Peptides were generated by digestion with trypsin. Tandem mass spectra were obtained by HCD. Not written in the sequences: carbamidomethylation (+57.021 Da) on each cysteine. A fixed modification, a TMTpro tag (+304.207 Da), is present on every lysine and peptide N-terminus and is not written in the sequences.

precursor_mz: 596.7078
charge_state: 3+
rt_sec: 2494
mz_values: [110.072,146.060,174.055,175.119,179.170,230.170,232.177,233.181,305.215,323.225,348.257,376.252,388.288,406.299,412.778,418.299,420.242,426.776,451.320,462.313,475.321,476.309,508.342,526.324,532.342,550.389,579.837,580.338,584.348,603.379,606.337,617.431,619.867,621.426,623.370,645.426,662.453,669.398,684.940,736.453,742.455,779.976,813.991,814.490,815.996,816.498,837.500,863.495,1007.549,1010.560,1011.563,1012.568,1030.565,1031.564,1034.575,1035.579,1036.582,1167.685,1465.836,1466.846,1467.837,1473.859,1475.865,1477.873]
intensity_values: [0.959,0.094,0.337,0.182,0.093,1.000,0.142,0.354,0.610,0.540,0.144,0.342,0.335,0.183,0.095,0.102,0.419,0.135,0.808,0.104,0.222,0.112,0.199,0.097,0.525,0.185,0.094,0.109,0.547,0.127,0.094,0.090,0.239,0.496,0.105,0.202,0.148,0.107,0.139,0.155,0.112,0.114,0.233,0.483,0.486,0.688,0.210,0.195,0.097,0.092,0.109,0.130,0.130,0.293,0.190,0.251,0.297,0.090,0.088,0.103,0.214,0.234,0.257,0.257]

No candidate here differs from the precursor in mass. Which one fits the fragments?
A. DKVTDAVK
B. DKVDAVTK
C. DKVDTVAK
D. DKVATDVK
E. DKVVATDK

A (DKVTDAVK).

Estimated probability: 99%
Ions assigned: 305.215 tag ion | 420.242 b1 | 426.776 b2^2 | 451.320 y1 | 476.309 b3^2 | 550.389 y2 | 584.348 b5^2 | 619.867 b6^2 | 621.426 y3 | 669.398 b7^2 | 684.940 y7^2 | 736.453 y4 | 837.500 y5 | 1167.685 b5